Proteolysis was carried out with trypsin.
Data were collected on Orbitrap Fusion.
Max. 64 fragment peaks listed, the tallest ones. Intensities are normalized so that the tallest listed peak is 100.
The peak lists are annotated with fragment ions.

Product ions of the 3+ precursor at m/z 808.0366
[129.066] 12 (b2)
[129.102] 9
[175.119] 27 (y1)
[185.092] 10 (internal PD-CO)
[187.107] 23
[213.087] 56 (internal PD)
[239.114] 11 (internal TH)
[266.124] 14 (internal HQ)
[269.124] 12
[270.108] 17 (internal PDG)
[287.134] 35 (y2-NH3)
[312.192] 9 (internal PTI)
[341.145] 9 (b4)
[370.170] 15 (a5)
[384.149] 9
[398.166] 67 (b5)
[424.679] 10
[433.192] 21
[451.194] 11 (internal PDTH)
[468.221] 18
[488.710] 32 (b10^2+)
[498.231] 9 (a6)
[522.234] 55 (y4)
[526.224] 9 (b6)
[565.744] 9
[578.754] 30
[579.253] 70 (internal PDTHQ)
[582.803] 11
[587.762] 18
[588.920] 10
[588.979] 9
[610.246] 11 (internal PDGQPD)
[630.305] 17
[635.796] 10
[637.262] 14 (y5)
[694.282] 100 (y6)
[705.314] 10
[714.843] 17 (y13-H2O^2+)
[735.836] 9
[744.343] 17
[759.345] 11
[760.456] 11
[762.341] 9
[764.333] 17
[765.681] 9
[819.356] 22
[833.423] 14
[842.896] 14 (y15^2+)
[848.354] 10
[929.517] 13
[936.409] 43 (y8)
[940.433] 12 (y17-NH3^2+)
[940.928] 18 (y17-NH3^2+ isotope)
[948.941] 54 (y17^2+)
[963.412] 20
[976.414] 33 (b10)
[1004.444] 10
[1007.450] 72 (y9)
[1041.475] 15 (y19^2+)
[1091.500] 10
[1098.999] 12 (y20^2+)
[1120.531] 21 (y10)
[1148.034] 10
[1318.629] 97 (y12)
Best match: GAPDGQPDTHQPTIAEIGDSMER [0.99]
Formula: C99H156N30O39S | Monoisotopic mass: 2421.0867 Da | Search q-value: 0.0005 | Measured neutral mass: 2421.088 Da | Residues whose order the peaks leave open: G1-A2, P7-D8, T9-H10, P12-T13, E16-I17, S20-E22